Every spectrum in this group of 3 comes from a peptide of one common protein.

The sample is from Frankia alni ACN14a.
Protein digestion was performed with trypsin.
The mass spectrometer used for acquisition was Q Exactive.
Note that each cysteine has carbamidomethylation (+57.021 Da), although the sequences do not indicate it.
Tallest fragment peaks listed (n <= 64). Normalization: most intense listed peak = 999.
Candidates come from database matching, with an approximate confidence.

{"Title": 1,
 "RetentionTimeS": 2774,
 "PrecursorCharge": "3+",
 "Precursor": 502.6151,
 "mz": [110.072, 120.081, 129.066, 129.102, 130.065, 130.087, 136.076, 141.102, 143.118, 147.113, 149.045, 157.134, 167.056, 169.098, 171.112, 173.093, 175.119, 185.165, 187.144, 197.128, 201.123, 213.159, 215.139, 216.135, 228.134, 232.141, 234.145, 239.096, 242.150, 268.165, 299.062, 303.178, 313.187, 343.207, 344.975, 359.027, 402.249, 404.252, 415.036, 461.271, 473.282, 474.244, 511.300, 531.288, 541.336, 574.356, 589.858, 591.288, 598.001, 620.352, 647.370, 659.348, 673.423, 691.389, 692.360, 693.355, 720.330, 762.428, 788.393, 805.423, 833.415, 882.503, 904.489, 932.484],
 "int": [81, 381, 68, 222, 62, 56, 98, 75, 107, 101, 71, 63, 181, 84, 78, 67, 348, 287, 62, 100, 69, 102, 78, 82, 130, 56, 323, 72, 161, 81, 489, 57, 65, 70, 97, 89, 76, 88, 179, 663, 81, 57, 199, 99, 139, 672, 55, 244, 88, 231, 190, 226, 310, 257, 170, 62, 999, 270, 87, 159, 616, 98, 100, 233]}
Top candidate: RFTGEELVLGGLSK, probability 0.99
Peak identities:
120.081  imm F
129.102  y1-H2O
130.087  y1-NH3
143.118  int. LG-CO
147.113  y1
171.112  int. LG
185.165  int. LV-CO
201.123  int. LS
213.159  int. LV
216.135  y2-H2O
228.134  int. LGG
234.145  y2
404.252  y4
461.271  y5
574.356  y6
591.288  b5
673.423  y7
720.330  b6
805.423  a7
833.415  b7
904.489  a8
932.484  b8
Looks chimeric with: AGLAAFQLGR, charge 2, m/z 502.29; its peaks: b2 129.066, y1 175.119, y2 232.141, b3 242.150, b4 313.187, y4 473.282, b6 531.288, y5 620.352, b7 659.348, y6 691.389, y7 762.428

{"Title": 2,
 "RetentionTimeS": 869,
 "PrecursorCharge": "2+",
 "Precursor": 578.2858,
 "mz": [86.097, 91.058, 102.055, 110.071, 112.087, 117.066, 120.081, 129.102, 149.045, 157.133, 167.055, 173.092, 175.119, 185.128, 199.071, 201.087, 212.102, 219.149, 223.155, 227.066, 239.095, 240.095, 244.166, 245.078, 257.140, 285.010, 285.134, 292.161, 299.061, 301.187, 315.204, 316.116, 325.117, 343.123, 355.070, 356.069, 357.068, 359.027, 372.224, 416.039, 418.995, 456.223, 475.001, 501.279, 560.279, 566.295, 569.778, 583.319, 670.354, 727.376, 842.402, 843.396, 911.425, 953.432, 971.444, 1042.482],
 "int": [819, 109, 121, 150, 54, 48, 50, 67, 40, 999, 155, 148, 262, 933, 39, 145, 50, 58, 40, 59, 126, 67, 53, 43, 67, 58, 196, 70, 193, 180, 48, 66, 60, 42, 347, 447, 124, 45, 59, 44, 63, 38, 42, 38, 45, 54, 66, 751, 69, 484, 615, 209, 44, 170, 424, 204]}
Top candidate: LAEDGSPNAGPK, probability 0.99
Peak identities:
86.097  imm L/I
102.055  imm E
129.102  y1-H2O
157.133  a2
173.092  int. AE-CO
185.128  b2
201.087  int. AE
212.102  int. PN
227.066  int. ED-H2O
244.166  y2
245.078  int. ED
292.161  y6^2
301.187  y3
316.116  int. AED
372.224  y4
566.295  y6-NH3
569.778  p-NH3^2
583.319  y6
670.354  y7
727.376  y8
842.402  y9
953.432  y10-H2O
971.444  y10
1042.482  y11

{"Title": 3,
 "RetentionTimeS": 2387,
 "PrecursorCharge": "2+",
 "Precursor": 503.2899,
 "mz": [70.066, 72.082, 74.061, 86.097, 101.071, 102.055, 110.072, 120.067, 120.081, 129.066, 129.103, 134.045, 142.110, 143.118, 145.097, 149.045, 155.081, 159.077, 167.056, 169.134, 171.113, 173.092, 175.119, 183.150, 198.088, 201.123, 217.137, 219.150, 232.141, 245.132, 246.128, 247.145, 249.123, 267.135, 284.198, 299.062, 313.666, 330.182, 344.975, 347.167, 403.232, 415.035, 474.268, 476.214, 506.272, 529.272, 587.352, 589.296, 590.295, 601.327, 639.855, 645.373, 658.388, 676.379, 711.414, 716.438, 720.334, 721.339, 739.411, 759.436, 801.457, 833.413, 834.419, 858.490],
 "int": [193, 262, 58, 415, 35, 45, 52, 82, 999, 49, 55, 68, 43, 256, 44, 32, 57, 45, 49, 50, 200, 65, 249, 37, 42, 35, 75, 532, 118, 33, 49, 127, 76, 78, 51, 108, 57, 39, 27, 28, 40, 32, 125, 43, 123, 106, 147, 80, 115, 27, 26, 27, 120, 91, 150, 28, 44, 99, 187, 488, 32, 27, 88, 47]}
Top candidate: FVTALAVER, probability 0.99
Peak identities:
72.082  imm V
74.061  imm T
86.097  imm L/I
102.055  imm E
120.081  imm F
145.097  int. TA-CO
155.081  int. TA-H2O
173.092  int. TA
175.119  y1
201.123  int. VT
219.150  a2
247.145  b2
330.182  b3-H2O
403.232  y3
474.268  y4
587.352  y5
658.388  y6
759.436  y7
Looks chimeric with: AVLMLEDGR, charge 2, m/z 502.27; its peaks: b2 171.113, y2 232.141, b3 284.198, y3 347.167, y4 476.214, y5 589.296, y6 720.334

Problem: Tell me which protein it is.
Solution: DNA primase (dnaG, Q0RP59).

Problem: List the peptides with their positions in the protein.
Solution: RFTGEELVLGGLSK (252-265), LAEDGSPNAGPK (299-310), FVTALAVER (623-631).

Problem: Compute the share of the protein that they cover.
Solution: Sequence coverage is 5% (35 of 703 residues).